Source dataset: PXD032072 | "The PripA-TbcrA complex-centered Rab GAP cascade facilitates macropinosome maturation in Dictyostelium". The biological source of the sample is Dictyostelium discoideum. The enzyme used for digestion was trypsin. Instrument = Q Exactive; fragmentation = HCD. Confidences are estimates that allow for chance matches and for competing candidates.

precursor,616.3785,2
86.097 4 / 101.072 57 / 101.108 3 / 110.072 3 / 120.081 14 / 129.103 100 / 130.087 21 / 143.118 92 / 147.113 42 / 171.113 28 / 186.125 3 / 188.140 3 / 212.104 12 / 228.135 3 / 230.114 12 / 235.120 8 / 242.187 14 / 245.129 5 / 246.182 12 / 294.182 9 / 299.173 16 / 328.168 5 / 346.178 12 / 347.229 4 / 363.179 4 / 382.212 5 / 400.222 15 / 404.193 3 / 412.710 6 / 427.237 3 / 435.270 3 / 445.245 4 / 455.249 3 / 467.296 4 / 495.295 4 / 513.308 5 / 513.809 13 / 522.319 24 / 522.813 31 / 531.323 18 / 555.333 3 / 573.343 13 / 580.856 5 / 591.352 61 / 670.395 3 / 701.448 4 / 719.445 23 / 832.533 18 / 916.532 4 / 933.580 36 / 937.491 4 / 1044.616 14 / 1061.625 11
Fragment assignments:
- 147.113: y1 +K
- 246.182: y2 +V
- 347.229: y3 +T
- 591.352: y5 +PF
- 719.445: y6 +K
- 832.533: y7 +L
- 933.580: y8 +T
- 467.296: y8^2
- 1061.625: y9 +Q
- 531.323: y9^2
- 580.856: y10^2 +V
- 171.113: b2 +AV
- 299.173: b3 +Q
- 400.222: b4 +T
- 513.308: b5 +L
- 129.103: y1-H2O
- 130.087: y1-NH3
- 573.343: y5-H2O
- 701.448: y6-H2O
- 1044.616: y9-NH3
- 522.319: y9-H2O^2
- 522.813: y9-NH3^2
- 382.212: b4-H2O
- 495.295: b5-H2O
- 143.118: a2
- 212.104: int. QT-H2O
- 228.135: int. VQ
- 230.114: int. QT
- 242.187: int. LK
- 245.129: int. PF
- 328.168: int. PFT-H2O
- 346.178: int. PFT
- 445.245: int. PFTV
- 86.097: imm. L/I
- 101.072: imm. Q
- 101.108: imm. K
- 120.081: imm. F
Call: AVQTLKPFTVK
Conf.: 0.99
Molecular formula: C58H98N14O15; Theoretical neutral mass: 1230.7336 Da; Precursor mass error: +7.2 ppm; Explained intensity: 91%; Cleavages seen: 9 of 10; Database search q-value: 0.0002; Protein's organism: Dictyostelium discoideum